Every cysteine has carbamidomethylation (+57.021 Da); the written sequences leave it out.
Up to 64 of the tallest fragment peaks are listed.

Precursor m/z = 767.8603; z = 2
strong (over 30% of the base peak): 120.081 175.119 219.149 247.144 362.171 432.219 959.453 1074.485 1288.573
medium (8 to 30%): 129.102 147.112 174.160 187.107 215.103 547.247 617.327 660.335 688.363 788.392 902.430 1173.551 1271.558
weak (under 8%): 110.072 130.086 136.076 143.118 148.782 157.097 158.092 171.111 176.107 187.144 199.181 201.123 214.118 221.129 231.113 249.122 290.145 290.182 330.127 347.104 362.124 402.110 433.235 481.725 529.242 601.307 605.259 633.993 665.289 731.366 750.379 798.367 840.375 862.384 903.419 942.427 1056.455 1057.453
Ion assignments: 175.119: y_1 | 290.145: y_2 | 432.219: y_4 | 547.247: y_5 | 660.335: y_6 | 731.366: y_7 | 788.392: y_8 | 902.430: y_9 | 959.453: y_10 | 1074.485: y_11 | 1173.551: y_12 | 1288.573: y_13 | 247.144: b_2 | 362.171: b_3 | 158.092: y_1-17 | 529.242: y_5-18 | 942.427: y_10-17 | 1056.455: y_11-18 | 1057.453: y_11-17 | 1271.558: y_13-17 | 219.149: a_2 | 187.107: internal VD-28 | 215.103: internal VD | 330.127: internal DVD | 120.081: immonium F | 903.419: y_9 M+1
Proposed peptides:
- FVDVDGNGAIDAADR (confidence 99%)
Monoisotopic mass: 1533.7059 Da | Precursor error: +0.1 ppm | Intensity explained: 79% | Neutral mass: 1533.706 Da | Order taken from the database: F1-V2

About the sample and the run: Digestion protease: trypsin. Recorded on Q Exactive HF.